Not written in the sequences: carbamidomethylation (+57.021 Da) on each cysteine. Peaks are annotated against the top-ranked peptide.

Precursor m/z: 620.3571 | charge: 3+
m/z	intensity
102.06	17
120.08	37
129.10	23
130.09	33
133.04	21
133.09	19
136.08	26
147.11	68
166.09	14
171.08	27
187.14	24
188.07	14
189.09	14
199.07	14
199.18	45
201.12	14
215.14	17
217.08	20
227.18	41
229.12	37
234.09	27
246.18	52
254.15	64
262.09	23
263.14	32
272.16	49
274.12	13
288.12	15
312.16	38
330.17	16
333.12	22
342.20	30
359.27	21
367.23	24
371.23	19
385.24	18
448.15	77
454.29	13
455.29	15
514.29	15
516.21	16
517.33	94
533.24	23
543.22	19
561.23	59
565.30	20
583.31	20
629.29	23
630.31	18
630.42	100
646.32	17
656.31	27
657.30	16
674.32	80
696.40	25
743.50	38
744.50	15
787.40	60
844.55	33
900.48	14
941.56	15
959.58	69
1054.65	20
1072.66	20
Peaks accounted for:
147.11 → y1
246.18 → y2
359.27 → y3
517.33 → y5
630.42 → y6
743.50 → y7
844.55 → y8
959.58 → y9
1072.66 → y10
262.09 → b2
333.12 → b3
448.15 → b4
561.23 → b5
674.32 → b6
787.40 → b7
900.48 → b8
129.10 → y1-H2O
130.09 → y1-NH3
941.56 → y9-H2O
1054.65 → y10-H2O
543.22 → b5-H2O
656.31 → b6-H2O
133.04 → a1
234.09 → a2
533.24 → a5
646.32 → a6
187.14 → TL-CO internal
189.09 → DT-CO internal
199.07 → DT-H2O internal
199.18 → IL-CO internal
201.12 → DI-CO internal
215.14 → TL internal
217.08 → DT internal
227.18 → IL internal
229.12 → DI internal
254.15 → LGT-H2O internal
272.16 → LGT internal
288.12 → TAD internal
312.16 → LDT-H2O internal
330.17 → LDT internal
342.20 → DIL internal
371.23 → GTLV internal
385.24 → TLLG internal
455.29 → DILL internal
Putative peptide: CTADILLLDTLLGTLVK, 0.99
Modifications: only the fixed ones; Molecular formula: C83H147N19O26S; Intensity explained: 79%; Cleavages seen: 14 of 16; Taxon: Homo sapiens; Neutral mass: 1858.049 Da; Order not fixed by the main ion series: C1-T2, G13-T14

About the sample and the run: Material from Homo sapiens was analysed. Proteins were subjected to digestion with trypsin. Spectra from Q Exactive, fragmentation method HCD.